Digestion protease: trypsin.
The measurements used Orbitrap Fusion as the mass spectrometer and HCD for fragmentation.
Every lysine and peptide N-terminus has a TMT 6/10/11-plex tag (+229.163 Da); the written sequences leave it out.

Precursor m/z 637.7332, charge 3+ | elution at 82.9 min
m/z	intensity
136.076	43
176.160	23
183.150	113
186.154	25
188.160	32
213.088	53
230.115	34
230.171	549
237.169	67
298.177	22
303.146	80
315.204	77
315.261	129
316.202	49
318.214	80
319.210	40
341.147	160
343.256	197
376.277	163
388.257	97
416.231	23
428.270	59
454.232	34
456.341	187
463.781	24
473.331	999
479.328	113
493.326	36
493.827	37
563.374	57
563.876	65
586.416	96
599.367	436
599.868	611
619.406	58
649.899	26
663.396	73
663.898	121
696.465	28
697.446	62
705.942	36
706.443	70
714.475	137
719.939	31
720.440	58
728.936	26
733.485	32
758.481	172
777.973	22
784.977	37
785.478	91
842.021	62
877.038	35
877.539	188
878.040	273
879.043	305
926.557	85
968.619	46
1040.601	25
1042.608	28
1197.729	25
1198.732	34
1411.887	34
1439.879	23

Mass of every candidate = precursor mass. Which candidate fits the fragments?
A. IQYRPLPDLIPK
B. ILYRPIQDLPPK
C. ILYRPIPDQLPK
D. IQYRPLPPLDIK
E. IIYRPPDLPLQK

Option C.

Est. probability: 99%
Peak identities: y2 473.331; b8++ M+1 599.868; tag ion 230.171; b8++ 599.367; b1 343.256; b2 456.341; b4-NH3 758.481; y1 376.277; internal PDQ 341.147; y4 714.475; a1 315.261; b4++ 388.257; y3 586.416; y6 926.557; b9++ 663.396; y2++ 237.169; y4-NH3 697.446; b5-NH3++ 428.270; b3 619.406; internal PD 213.088; b6-NH3 968.619; immonium Y 136.076; b6++ M+1 493.827; y11++ 784.977; b6++ 493.326; internal IPDQ 454.232; b8 M+1 1198.732; b10++ 719.939; y4-H2O 696.465; b8 1197.729; y6++ 463.781